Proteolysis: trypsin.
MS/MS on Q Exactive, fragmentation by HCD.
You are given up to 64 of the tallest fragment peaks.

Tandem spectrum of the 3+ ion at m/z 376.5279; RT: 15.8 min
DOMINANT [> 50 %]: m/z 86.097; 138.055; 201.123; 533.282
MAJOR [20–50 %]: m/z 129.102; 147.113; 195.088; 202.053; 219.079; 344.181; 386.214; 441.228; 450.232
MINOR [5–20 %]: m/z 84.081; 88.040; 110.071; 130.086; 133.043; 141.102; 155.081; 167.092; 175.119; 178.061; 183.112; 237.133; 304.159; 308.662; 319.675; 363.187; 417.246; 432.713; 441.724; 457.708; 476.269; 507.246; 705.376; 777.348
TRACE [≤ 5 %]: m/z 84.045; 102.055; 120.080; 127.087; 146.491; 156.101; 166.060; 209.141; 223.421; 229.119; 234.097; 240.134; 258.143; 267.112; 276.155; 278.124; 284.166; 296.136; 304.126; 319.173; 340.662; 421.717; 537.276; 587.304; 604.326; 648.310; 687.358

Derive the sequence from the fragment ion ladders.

The precursor's neutral mass is 1126.562 Da, given m/z 376.5279 and charge 3+.

The y ladder begins at 19.018 (water plus a proton) and is read from the C-terminus:
y1 147.113: +128.095 = K
y2 276.155: +129.042 = E
y3 363.187: +87.032 = S
y4 476.269: +113.082 = L/I
y5 604.326: +128.057 = Q
y6 705.376: +101.050 = T
Final y -> MH+: 422.19 = an unresolved gap

The steps fix [422.19]TQLSEK, where a mass stands for residues that they leave open. Any L could be I.

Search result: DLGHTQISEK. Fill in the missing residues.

DLGH weighs 422.191, for the gap of 422.19.
Its calculated mass is 1126.562 Da, and the precursor gives 1126.562.

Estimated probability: 99%
Peak assignments: 84.05 = imm E-H2O; 84.08 = imm K-NH3; 86.10 = imm L/I; 88.04 = a1; 102.06 = imm E; 110.07 = imm H; 129.10 = y1-H2O; 130.09 = y1-NH3; 147.11 = y1; 167.09 = internal GH-CO; 195.09 = internal GH; 201.12 = a2; 229.12 = b2; 258.14 = a3; 276.16 = y2; 278.12 = internal GHT-H2O; 296.14 = internal GHT; 363.19 = y3; 421.72 = y7++; 441.23 = y8-H2O++; 441.72 = y8-NH3++; 450.23 = y8++; 476.27 = y4; 587.30 = y5-NH3; 604.33 = y5; 687.36 = y6-H2O; 705.38 = y6